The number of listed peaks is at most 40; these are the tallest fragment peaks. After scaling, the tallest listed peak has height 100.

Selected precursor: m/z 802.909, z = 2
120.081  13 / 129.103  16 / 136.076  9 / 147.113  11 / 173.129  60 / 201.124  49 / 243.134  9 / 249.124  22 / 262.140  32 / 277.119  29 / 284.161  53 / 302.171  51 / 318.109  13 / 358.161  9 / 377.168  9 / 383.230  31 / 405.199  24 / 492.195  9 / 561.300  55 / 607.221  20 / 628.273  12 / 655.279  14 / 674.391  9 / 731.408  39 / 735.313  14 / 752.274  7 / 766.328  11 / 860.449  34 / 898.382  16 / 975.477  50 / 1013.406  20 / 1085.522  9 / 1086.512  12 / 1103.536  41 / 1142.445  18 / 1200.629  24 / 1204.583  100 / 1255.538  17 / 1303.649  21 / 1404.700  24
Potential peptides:
#1 SITVTQDEGIRPSTT 0.99
Bonds covered: 10 of 14
Protein: 3-ketoacyl-CoA thiolase, peroxisomal (ACAA1, P09110)
Protein's organism: Homo sapiens
Measured neutral mass: 1603.803 Da
Order not shown by the fragments: S1-I2, P12-T15
Fragment annotation:
173.129 → a2+
201.124 → b2+
284.161 → b3-H2O+
302.171 → b3+
383.230 → b4-H2O+
405.199 → y4+
561.300 → y5+
674.391 → y6+
731.408 → y7+
860.449 → y8+
975.477 → y9+
1085.522 → y10-H2O+
1086.512 → y10-NH3+
1103.536 → y10+
1200.629 → b11+
1204.583 → y11+
1303.649 → y12+
1404.700 → y13+

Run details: In terms of species, the sample is from Homo sapiens. Fragmentation by HCD.